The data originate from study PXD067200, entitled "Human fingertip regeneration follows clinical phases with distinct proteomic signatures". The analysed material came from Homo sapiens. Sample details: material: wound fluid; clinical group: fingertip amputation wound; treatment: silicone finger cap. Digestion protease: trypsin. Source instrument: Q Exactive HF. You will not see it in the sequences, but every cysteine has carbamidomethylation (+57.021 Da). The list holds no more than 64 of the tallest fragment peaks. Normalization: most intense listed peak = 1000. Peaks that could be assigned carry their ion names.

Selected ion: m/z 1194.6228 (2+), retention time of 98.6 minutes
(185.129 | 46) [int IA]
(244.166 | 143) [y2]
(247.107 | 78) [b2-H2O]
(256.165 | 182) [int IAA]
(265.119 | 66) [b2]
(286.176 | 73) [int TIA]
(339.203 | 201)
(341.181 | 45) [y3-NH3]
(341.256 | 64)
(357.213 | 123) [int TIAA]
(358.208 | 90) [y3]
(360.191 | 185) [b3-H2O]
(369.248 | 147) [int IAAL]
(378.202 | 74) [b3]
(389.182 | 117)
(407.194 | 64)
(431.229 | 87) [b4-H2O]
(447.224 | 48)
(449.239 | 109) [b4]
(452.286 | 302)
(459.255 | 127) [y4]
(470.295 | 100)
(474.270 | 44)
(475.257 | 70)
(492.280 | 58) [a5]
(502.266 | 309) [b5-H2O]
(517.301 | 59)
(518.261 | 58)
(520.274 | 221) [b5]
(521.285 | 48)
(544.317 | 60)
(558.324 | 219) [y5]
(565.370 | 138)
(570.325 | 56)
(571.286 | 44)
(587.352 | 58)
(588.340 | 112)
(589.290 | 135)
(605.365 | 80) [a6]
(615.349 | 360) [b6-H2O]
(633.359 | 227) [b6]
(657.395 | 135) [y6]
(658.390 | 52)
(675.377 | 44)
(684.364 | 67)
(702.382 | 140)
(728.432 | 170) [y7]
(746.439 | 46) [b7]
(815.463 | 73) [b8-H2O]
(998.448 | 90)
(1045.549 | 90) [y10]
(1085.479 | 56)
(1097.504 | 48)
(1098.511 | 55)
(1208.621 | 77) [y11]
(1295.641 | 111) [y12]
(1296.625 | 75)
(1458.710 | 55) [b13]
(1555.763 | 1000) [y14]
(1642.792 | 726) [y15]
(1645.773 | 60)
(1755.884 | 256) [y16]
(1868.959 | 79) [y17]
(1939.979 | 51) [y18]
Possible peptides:
  YTIAALLSPYSYS[Formyl]TTAVVTNPK: speculative
  YTIAALLSPYSYST[Formyl]TAVVTNPK: speculative
  YTIAALLSPYSYSTT[Formyl]AVVTNPK: speculative